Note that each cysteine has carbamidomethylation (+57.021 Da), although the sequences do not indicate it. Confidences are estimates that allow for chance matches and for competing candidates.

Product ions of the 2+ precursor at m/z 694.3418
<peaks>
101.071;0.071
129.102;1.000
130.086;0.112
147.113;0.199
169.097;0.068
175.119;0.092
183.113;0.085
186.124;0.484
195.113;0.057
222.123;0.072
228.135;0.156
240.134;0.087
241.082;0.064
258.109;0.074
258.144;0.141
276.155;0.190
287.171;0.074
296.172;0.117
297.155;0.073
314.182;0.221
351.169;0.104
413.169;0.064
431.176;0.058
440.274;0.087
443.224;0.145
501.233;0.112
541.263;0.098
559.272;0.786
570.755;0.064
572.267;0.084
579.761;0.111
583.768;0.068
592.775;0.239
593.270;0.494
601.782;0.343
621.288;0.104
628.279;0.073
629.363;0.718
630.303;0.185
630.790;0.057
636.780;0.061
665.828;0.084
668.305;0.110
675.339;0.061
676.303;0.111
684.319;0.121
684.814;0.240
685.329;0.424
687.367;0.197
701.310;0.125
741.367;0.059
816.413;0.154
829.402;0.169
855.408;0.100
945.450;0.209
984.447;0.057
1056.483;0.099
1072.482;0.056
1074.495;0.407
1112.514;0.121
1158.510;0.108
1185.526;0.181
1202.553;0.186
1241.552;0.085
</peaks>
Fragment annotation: 147.11 -> y1 +K; 276.16 -> y2 +E; 559.27 -> y5 +PGE; 687.37 -> y6 +K; 816.41 -> y7 +E; 945.45 -> y8 +E; 1074.50 -> y9 +E; 1202.55 -> y10 +Q; 601.78 -> y10++; 665.83 -> y11++ +K; 186.12 -> b2 +GK; 314.18 -> b3 +Q; 443.22 -> b4 +E; 572.27 -> b5 +E; 701.31 -> b6 +E; 829.40 -> b7 +K; 1112.51 -> b10 +PGE; 1241.55 -> b11 +E; 621.29 -> b11++; 129.10 -> y1-H2O; 130.09 -> y1-NH3; 258.14 -> y2-H2O; 541.26 -> y5-H2O; 1056.48 -> y9-H2O; 1185.53 -> y10-NH3; 592.78 -> y10-H2O++; 593.27 -> y10-NH3++; 169.10 -> b2-NH3; 296.17 -> b3-H2O; 297.16 -> b3-NH3; 685.33 -> precursor-H2O++; 258.11 -> internal QE; 413.17 -> internal PGEE; 101.07 -> immonium Q
ID: GKQEEEKPGEEK
Confidence: almost certain, 99%
PTMs: none | Theoretical neutral mass: 1386.6627 Da | Matched intensity: 69% | Backbone bonds with an ion: 9 of 11 | Protein match: Pre-mRNA-processing factor 17 (CDC40, O60508) | Residues: 227-238 | Precursor neutral mass: 1386.669 Da | Residues whose order the peaks leave open: P8-E10

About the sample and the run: Biological source: Homo sapiens. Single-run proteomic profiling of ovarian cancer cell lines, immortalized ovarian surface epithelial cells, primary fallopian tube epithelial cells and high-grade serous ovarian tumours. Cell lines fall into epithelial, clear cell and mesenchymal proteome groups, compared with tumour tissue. The sample: material: cell line; strain: A2780. The proteins had been digested by trypsin. Fragmented using HCD.